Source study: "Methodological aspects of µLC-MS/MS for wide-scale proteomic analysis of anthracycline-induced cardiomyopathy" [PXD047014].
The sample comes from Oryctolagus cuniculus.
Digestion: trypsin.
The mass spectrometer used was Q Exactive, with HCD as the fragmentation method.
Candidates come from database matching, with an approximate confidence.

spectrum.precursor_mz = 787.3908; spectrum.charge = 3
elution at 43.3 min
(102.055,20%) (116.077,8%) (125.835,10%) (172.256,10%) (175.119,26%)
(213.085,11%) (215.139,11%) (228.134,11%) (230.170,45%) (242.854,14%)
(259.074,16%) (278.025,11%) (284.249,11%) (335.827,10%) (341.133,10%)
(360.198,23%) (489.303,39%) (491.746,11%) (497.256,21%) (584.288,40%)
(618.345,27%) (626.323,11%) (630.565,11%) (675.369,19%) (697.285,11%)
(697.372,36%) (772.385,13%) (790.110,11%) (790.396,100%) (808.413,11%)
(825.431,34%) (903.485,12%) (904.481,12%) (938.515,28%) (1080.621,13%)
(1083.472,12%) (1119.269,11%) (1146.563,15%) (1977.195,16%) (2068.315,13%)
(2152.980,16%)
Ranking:
- K[TMT6plex]MEGDLNEM[Oxidation]EIQLSHANR (firm)
Elemental formula: C94[13C]4H163N28[15N]O34S2
Calculated monoisotopic mass: 2359.1463 Da
Share of listed intensity explained: 66%
Bond coverage: 13 of 17
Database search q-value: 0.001
Protein: Myosin-7 (MYH7, G1TW48)
Location: 1617-1634
Taxon: Oryctolagus cuniculus
Precursor neutral mass: 2359.151 Da
Order taken from the database: K1-M2, N7-E8, M9-E10, A16-N17
Identified fragments:
790.396 → b5
230.170 → whole tag
584.288 → y5
489.303 → b2
697.372 → y6
825.431 → y7
938.515 → y8
618.345 → b3
175.119 → y1
360.198 → y3
497.256 → y4
102.055 → immonium E
675.369 → b4
1146.563 → b8
772.385 → b5-H2O
904.481 → b6 isotope
903.485 → b6
228.134 → LN internal